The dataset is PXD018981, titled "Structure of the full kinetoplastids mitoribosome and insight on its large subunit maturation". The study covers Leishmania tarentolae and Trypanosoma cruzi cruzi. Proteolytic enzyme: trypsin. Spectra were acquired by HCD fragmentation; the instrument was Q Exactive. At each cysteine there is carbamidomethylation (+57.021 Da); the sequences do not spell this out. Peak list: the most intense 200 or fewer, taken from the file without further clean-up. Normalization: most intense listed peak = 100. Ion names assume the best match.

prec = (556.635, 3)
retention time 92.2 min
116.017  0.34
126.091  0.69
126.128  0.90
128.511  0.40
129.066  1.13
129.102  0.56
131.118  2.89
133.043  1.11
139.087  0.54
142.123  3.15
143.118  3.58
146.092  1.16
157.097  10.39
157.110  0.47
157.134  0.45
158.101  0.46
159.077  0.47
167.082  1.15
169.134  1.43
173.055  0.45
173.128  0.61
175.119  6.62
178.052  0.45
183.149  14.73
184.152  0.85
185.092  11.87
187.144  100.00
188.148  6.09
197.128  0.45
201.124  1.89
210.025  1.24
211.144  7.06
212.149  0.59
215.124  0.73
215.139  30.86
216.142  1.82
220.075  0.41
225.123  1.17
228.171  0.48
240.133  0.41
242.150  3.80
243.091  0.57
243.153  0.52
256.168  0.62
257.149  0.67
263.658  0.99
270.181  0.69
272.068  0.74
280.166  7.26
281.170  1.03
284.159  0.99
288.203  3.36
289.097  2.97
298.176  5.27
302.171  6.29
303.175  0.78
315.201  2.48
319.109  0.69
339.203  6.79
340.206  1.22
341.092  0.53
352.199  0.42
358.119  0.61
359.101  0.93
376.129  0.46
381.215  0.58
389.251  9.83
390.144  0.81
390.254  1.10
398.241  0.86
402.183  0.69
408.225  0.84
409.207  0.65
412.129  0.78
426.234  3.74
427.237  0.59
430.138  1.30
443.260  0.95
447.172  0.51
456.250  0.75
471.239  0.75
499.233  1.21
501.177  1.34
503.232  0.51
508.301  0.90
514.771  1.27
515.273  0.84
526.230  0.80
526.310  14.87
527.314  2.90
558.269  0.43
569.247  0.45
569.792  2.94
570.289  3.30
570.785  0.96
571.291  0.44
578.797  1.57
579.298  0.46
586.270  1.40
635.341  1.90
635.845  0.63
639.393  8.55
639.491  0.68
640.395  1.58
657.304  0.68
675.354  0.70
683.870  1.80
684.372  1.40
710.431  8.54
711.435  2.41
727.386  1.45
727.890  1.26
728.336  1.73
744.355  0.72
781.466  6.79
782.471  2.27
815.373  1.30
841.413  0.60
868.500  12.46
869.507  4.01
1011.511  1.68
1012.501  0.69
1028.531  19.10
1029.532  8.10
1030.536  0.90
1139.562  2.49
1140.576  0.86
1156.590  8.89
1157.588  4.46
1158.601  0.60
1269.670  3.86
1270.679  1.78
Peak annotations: 187.144 -> a2, 215.139 -> b2, 1028.531 -> y9, 526.310 -> y4, 183.149 -> internal PL-CO, 868.500 -> y8, 185.092 -> internal SP, 157.097 -> internal SP-CO, 389.251 -> y3, 1156.590 -> y10, 639.393 -> y5, 710.431 -> y6, 1029.532 -> y9 isotope, 280.166 -> internal LSP-H2O, 211.144 -> internal PL, 339.203 -> internal PLQ, 781.466 -> y7, 175.119 -> y1, 302.171 -> b3, 188.148 -> a2 isotope, 298.176 -> internal LSP, 1157.588 -> y10 isotope, 869.507 -> y8 isotope, 1269.670 -> y11, 242.150 -> internal LQ, 426.234 -> internal SPLQ, 288.203 -> y2, 570.289 -> y10-NH3++, 289.097 -> internal QC, 569.792 -> y10-H2O++, 527.314 -> y4 isotope, 1139.562 -> y10-NH3, 711.435 -> y6 isotope, 782.471 -> y7 isotope, 635.341 -> y11++, 201.124 -> internal LS, 216.142 -> b2 isotope, 683.870 -> y12++, 1270.679 -> y11 isotope, 640.395 -> y5 isotope, 578.797 -> y10++, 727.386 -> y13++, 586.270 -> internal PLQCS, 684.372 -> y12++ isotope, 514.771 -> y9++, 727.890 -> y13++ isotope, 340.206 -> internal PLQ isotope, 499.233 -> internal PLQC, 167.082 -> internal SP-H2O, 133.043 -> imm C(cam), 390.254 -> y3 isotope, 281.170 -> internal LSP-H2O isotope, 284.159 -> b3-H2O, 263.658 -> y4++, 508.301 -> y4-H2O, 1030.536 -> y9 2nd isotope, 184.152 -> internal PL-CO isotope, 515.273 -> y9++ isotope, 390.144 -> internal CSAA, 303.175 -> b3 isotope, 456.250 -> y12+++, 675.354 -> y12-NH3++, 319.109 -> internal CSA, 402.183 -> internal LQC, 657.304 -> internal PLQCSA, 635.845 -> y11++ isotope, 256.168 -> internal AAL, 358.119 -> internal QCS-H2O, 173.128 -> internal LS-CO, 1158.601 -> y10 2nd isotope, 427.237 -> internal SPLQ isotope, 212.149 -> internal PL isotope, 381.215 -> b4-H2O, 243.153 -> internal LQ isotope, 157.110 -> y1-H2O, 159.077 -> internal SA, 158.101 -> internal SP-CO isotope, 579.298 -> y10++ isotope, 376.129 -> internal QCS, 197.128 -> b2-H2O, 352.199 -> internal LHT
Shortlist:
- TLSPLQCSAALHTLR | 0.99
PTMs: only the fixed ones
Formula: C71H122N22O22S
Calculated monoisotopic mass: 1666.8825 Da
Bonds covered: 13 of 14
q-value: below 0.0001
Organism: Leishmania tarentolae
Observed mass: 1666.883 Da